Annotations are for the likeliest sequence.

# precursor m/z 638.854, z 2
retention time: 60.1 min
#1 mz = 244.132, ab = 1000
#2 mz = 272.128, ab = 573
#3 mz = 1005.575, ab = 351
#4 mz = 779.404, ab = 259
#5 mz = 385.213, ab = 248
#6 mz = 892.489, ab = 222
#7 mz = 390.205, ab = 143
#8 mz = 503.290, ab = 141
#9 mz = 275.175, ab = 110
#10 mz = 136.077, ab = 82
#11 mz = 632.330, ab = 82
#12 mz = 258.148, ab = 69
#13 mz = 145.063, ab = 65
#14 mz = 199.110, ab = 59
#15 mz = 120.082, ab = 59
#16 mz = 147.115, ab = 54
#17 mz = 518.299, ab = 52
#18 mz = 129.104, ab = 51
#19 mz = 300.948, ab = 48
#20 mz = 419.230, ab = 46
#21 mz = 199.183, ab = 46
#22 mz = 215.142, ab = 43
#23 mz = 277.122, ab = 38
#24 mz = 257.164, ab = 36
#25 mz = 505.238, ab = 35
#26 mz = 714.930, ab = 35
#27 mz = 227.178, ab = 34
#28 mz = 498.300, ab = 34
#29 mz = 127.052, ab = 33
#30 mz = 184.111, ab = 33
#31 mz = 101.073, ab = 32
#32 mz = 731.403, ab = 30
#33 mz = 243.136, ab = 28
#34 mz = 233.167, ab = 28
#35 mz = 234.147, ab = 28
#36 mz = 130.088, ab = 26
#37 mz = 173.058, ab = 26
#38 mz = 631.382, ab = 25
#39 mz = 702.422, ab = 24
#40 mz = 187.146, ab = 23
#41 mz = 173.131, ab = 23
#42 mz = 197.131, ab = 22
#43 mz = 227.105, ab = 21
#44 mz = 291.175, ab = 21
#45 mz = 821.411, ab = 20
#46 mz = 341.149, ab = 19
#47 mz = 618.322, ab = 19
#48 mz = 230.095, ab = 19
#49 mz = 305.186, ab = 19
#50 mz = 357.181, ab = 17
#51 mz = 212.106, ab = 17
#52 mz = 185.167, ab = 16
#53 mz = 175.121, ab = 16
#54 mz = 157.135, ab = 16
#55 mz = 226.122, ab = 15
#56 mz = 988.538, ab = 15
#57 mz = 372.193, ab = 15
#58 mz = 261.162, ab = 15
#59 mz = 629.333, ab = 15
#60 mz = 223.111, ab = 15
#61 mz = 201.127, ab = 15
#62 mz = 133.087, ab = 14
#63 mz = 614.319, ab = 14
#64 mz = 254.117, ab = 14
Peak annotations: 244.132 -> a2; 272.128 -> b2; 1005.575 -> y8; 779.404 -> y6; 385.213 -> b3; 892.489 -> y7; 390.205 -> y3; 503.290 -> y4; 275.175 -> y2; 632.330 -> y5; 258.148 -> y2-NH3; 145.063 -> a1; 120.082 -> imm F; 147.115 -> y1; 129.104 -> y1-H2O; 199.183 -> int. LL-CO; 215.142 -> int. EL-CO; 277.122 -> int. FE; 257.164 -> y2-H2O; 505.238 -> int. FELD; 227.178 -> int. LL; 498.300 -> b4; 101.073 -> imm Q; 243.136 -> int. EL; 233.167 -> int. LF-CO; 130.088 -> y1-NH3; 173.058 -> b1; 357.181 -> int. LDQ; 372.193 -> y3-H2O; 261.162 -> int. LF; 614.319 -> y5-H2O; 254.117 -> b2-H2O
Best hit: [+57.0215]-DVLLFELDQK [80%] or D[+57.0215]VLLFELDQK [5%]
Protein's organism: Leuconostoc gelidum

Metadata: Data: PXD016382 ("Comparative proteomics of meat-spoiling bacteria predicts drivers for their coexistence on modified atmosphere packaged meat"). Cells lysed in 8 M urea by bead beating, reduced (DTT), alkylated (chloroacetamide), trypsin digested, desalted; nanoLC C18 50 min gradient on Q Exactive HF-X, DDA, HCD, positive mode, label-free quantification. Sample conditions: material: bacterial cells; medium: meat simulation medium; time: exponential growth phase. Digest: trypsin. Instrument: Q Exactive HF-X, HCD.